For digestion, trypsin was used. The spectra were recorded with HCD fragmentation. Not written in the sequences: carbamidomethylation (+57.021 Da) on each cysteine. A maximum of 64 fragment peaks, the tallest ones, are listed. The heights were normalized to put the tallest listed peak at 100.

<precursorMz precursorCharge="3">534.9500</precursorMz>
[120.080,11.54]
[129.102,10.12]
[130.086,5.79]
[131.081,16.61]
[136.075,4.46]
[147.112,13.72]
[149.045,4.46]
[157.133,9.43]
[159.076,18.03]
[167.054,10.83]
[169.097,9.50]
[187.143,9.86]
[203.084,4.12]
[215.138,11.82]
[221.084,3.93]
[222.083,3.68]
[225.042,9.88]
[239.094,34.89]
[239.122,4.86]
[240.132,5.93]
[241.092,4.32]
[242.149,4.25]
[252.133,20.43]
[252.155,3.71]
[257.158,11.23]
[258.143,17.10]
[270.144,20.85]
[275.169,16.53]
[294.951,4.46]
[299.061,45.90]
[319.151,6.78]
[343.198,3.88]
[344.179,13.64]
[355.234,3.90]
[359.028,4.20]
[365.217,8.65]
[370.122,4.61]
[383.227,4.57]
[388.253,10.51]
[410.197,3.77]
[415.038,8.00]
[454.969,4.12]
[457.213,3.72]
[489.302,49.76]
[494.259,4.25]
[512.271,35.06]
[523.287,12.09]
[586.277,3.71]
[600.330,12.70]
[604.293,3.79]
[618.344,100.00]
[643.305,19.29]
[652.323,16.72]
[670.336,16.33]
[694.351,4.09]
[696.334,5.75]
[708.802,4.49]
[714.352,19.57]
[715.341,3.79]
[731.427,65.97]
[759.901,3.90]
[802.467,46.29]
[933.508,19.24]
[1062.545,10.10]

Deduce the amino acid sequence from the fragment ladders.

The precursor sits at m/z 534.9500 with charge 3+, so the neutral mass is 1601.828 Da.

y ladder (C-terminus first), start = water + proton (19.018):
y1 147.112: +128.094 = K
y2 275.169: +128.057 = Q
y3 388.253: +113.084 = L/I
y4 489.302: +101.049 = T
y5 618.344: +129.042 = E
y6 731.427: +113.083 = L/I
y7 802.467: +71.040 = A
y8 933.508: +131.041 = M
y9 1062.545: +129.037 = E
Final y -> MH+: 540.29 = a gap of unknown composition

b ladder, starting at 1.007 for a proton, read from the N-terminus:
b2 159.076: +158.069 = tentatively A + S, or G + T, order unknown
b 670.336: +511.260 = a gap of unknown composition

From b 159.076, y 1062.545 and the neutral mass: 382.22 = a gap of unknown composition

Result: [158.069][382.22]EMALETLQK, incomplete where a mass is shown. I and L are not distinguished.

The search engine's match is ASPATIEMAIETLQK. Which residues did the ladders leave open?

AS accounts for the 158.069 gap (calc. 158.069).
PATI accounts for the 382.22 gap (calc. 382.222).
Calculated mass 1601.833 Da; observed 1601.828 Da.

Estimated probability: 0.99
Matched peaks:
147.11,y1+
275.17,y2+
388.25,y3+
489.30,y4+
618.34,y5+
731.43,y6+
802.47,y7+
933.51,y8+
1062.55,y9+
159.08,b2+
670.34,b7+
129.10,y1-H2O+
130.09,y1-NH3+
257.16,y2-H2O+
258.14,y2-NH3+
600.33,y5-H2O+
410.20,b5-H2O+
523.29,b6-H2O+
652.32,b7-H2O+
131.08,a2+
169.10,internal PA
187.14,internal TI-CO
203.08,internal MA
215.14,internal TI
242.15,internal LQ
252.13,internal PAT-H2O
270.14,internal PAT
343.20,internal TLQ
344.18,internal TIE
383.23,internal PATI
512.27,internal PATIE
643.31,internal PATIEM